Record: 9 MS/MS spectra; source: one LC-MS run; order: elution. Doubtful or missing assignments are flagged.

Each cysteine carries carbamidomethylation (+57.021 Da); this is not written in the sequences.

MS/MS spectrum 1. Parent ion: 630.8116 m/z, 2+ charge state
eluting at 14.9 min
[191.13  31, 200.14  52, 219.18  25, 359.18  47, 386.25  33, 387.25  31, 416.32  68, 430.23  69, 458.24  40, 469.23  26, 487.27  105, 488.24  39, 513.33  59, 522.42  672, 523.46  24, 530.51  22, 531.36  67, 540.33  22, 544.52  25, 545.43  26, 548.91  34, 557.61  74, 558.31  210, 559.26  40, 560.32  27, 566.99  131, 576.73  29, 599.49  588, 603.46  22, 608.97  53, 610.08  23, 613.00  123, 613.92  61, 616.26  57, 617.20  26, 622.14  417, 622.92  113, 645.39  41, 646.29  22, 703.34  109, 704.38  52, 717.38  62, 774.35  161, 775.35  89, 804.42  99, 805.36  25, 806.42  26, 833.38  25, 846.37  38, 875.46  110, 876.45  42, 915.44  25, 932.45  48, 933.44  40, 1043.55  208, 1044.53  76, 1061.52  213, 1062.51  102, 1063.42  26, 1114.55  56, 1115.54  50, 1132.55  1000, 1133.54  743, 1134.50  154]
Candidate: unknown

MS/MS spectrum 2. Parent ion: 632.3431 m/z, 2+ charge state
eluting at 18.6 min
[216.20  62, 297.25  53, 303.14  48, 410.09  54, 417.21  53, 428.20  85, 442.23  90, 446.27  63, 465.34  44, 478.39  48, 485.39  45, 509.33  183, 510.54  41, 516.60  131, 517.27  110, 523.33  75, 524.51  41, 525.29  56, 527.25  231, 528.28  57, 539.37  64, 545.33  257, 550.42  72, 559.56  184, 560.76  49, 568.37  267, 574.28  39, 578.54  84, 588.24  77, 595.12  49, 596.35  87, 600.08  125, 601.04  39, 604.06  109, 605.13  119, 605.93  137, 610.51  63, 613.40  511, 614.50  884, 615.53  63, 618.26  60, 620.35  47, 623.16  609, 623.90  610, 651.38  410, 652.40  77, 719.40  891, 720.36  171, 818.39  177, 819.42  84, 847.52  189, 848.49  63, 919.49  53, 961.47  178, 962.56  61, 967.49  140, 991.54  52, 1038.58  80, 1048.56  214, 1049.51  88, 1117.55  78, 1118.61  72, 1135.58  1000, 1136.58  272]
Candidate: KPAPAGEPVNSS(-18.01)K, very likely
Peak identities: 1135.58 y_12 | 623.16 precursor-H2O^2 | 613.40 y_6 | 651.38 b_7 | 1136.58 y_12 13C | 568.37 y_12^2 | 1048.56 b_11 | 847.52 b_9 | 559.56 b_12^2 or y_12-H2O^2 | 961.47 b_10 | 967.49 y_10 | 1049.51 b_11 13C | 596.35 y_6-NH3 | 1038.58 y_11 | 652.40 b_7 13C | 848.49 b_9 13C | 216.20 y_2 | 962.56 b_10 13C | 297.25 b_3 | 417.21 y_4 | 303.14 y_3 | 465.34 b_5

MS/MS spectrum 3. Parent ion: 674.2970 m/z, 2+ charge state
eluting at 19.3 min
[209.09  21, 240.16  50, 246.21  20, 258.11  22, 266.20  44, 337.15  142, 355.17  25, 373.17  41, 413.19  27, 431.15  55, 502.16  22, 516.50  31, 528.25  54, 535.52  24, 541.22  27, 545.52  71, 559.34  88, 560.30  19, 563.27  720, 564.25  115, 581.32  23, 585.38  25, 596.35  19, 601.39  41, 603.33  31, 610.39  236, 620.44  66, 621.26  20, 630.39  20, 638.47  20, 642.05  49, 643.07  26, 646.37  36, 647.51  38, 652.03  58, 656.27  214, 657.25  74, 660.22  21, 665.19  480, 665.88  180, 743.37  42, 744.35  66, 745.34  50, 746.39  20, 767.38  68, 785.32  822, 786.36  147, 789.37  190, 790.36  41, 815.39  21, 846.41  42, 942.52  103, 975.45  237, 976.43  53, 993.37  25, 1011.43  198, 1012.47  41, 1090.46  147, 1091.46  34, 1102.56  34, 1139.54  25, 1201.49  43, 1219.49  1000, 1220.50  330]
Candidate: none found

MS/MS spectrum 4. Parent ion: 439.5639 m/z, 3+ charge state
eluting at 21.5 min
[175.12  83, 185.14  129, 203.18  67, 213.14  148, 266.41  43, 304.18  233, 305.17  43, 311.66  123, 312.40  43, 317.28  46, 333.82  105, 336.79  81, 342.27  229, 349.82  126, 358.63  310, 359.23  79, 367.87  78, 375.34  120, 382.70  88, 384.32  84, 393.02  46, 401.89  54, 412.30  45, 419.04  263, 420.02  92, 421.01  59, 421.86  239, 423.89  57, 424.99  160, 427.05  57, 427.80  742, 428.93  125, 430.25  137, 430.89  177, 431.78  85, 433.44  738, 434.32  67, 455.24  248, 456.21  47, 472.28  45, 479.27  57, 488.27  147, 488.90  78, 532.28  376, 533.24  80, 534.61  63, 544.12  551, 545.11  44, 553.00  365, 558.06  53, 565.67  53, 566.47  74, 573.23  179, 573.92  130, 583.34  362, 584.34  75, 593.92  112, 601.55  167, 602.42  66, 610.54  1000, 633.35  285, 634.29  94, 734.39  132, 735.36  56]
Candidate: PDELKTTVEER, near certain
Peak identities: 610.54 y_10^2 | 532.28 y_4 | 553.00 y_9^2 | 583.34 b_5 | 633.35 y_5 | 455.24 b_4 | 304.18 y_2 | 213.14 b_2 | 488.27 y_8^2 | 734.39 y_6 | 185.14 a_2 | 333.82 b_6-H2O^2 | 634.29 y_5 13C | 384.32 b_7-H2O^2 | 175.12 y_1 | 533.24 y_4 13C | 367.87 y_6^2 | 584.34 b_5 13C | 735.36 y_6 13C | 456.21 b_4 13C | 317.28 y_5^2

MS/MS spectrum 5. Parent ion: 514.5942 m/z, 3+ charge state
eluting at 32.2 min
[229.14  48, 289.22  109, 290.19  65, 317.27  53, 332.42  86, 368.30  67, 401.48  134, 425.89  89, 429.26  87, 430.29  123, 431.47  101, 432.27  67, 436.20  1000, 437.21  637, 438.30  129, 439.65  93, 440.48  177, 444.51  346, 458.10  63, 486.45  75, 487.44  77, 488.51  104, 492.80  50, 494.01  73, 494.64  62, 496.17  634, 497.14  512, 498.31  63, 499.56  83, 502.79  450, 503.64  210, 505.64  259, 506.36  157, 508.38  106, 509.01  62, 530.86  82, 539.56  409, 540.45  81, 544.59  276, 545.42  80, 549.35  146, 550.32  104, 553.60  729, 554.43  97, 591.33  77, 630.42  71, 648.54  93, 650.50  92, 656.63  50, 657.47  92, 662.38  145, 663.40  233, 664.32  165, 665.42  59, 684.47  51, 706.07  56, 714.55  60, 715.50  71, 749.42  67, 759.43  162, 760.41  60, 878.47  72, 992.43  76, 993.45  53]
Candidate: LDKYAASEN(+0.98)IFNR, very likely; else LDKYAASENIFN(+0.98)R, long shot
Peak identities, assuming the first: 436.20 y_3 | 553.60 b_10^2 | 502.79 y_9-H2O^2 | 664.32 y_5 | 549.35 y_4 | 662.38 b_6 | 289.22 y_2 | 648.54 y_11-H2O^2 | 439.65 b_8^2 | 657.47 y_11^2 | 591.33 b_5 | 878.47 b_8 | 749.42 b_7 | 665.42 y_5 13C | 684.47 b_12^2 | 229.14 b_2

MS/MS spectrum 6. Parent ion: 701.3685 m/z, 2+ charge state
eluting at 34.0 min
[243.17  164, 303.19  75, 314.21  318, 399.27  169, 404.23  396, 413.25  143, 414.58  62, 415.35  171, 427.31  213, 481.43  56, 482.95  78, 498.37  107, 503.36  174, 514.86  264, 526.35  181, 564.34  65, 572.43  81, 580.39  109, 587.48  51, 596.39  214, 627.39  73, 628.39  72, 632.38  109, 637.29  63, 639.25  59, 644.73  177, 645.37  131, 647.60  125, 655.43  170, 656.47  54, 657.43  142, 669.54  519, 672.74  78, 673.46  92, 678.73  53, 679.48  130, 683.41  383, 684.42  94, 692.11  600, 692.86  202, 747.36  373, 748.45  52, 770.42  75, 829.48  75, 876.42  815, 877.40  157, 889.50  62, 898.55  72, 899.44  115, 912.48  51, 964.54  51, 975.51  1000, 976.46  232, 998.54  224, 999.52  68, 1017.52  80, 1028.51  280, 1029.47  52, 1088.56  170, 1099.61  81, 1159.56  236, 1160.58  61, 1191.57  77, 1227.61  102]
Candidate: LEAIVEDEVTQR, near certain
Peak identities: 975.51 y_8 | 876.42 y_7 | 692.11 precursor-H2O^2 | 404.23 y_3 | 747.36 y_6 | 314.21 b_3 | 1159.56 y_10 | 976.46 y_8 13C | 998.54 b_9 | 427.31 b_4 | 526.35 b_5 | 503.36 y_4 | 655.43 b_6 | 1088.56 y_9 | 399.27 a_4 | 243.17 b_2 | 877.40 y_7 13C | 899.44 b_8 | 580.39 y_10^2 | 632.38 y_5 | 498.37 a_5 | 1227.61 b_11 | 1099.61 b_10 | 770.42 b_7 | 303.19 y_2 | 627.39 a_6 | 999.52 b_9 13C | 637.29 b_6-H2O | 1160.58 y_10 13C | 656.47 b_6 13C | 748.45 y_6 13C

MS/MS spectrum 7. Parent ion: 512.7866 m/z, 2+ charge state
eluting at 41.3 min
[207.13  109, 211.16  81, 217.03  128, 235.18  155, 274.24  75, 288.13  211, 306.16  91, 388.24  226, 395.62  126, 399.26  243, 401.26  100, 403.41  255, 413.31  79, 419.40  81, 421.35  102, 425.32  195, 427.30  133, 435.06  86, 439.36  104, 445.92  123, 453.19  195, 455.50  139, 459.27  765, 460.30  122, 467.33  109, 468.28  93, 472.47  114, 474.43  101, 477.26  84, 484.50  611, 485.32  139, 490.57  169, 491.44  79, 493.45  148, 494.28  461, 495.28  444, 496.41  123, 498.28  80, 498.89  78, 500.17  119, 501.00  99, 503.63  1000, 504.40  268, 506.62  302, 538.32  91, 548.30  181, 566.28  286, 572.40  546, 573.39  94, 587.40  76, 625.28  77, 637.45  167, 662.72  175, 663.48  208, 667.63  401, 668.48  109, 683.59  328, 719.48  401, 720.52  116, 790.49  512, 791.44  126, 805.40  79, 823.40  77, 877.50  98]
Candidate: FSAFLANVR, near certain
Peak identities: 503.63 precursor-H2O^2 | 459.27 y_4 | 572.40 y_5 | 790.49 y_7 | 719.48 y_6 | 566.28 b_5 | 388.24 y_3 | 288.13 b_3-H2O | 453.19 b_4 | 548.30 b_5-H2O | 637.45 b_6 | 235.18 b_2 | 217.03 b_2-H2O | 791.44 y_7 13C | 460.30 y_4 13C | 720.52 y_6 13C | 207.13 a_2 | 439.36 y_8^2 | 877.50 y_8 | 573.39 y_5 13C | 306.16 b_3 | 274.24 y_2

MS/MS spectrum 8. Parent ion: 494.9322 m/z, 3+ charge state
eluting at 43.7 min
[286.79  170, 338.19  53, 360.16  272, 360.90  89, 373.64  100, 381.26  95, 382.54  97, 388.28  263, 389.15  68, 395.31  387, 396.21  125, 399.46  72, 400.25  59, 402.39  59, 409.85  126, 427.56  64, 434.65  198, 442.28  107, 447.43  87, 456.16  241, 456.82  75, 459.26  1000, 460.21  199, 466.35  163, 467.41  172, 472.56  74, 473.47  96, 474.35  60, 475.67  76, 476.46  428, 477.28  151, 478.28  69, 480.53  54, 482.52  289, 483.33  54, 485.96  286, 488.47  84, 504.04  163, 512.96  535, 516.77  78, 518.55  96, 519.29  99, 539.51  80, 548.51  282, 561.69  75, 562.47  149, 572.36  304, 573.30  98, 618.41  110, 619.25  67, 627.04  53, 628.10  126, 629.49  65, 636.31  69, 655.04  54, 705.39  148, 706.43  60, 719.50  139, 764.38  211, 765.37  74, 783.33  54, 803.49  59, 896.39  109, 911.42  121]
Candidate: KTNN(+0.98)FSAFLANVR, toss-up; else KTN(+0.98)NFSAFLANVR, toss-up
Peak identities, assuming the first: 459.26 y_4 or b_4 | 512.96 y_9^2 or b_9^2 | 572.36 y_5 | 548.51 b_10^2 | 360.16 y_6^2 | 388.28 y_3 | 456.16 b_8^2 | 764.38 b_7 | 286.79 y_5^2 | 719.50 y_6 | 911.42 b_8 | 442.28 y_4-NH3 or b_4-NH3 | 573.30 y_5 13C | 447.43 b_8-H2O^2 | 765.37 b_7 13C | 389.15 y_3 13C | 655.04 b_12^2 | 338.19 b_6-H2O^2

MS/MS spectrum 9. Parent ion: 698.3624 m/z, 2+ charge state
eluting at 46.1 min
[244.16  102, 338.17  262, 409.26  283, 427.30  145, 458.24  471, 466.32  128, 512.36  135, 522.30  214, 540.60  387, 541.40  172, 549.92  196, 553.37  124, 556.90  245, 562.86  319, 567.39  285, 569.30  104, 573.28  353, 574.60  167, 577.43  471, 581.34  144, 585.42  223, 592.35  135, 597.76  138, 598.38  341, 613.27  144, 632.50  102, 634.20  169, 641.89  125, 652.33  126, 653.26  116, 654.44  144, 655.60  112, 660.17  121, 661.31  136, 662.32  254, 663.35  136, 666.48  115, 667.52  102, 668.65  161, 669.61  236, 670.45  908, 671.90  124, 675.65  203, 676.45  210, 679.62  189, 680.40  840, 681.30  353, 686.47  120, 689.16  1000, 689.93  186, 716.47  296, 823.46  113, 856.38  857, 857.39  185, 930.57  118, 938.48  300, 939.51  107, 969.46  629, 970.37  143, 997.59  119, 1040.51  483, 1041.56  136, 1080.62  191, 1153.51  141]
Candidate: ELLALDS(-18.01)VDPEGR, toss-up; else ELLALD(-18.01)SVDPEGR, long shot
Peak identities, assuming the first: 689.16 precursor-H2O^2 | 856.38 y_8 | 969.46 y_9 | 1040.51 y_10 | 458.24 y_4 | 577.43 y_11^2 | 573.28 y_5 | 938.48 b_9 | 409.26 b_4-H2O | 338.17 b_3-H2O | 522.30 b_5-H2O | 857.39 y_8 13C | 427.30 b_4 | 970.37 y_9 13C | 1153.51 y_11 | 1041.56 y_10 13C | 512.36 a_5 | 823.46 b_8 | 939.51 b_9 13C

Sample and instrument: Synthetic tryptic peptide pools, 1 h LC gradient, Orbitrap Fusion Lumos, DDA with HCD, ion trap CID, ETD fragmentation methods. Sample conditions: run type: standard; material: synthetic tryptic peptide pool. Acquired with CID fragmentation. Fragment masses are of low resolution, good to about 0.5 m/z. Origin: chemical peptide synthesis.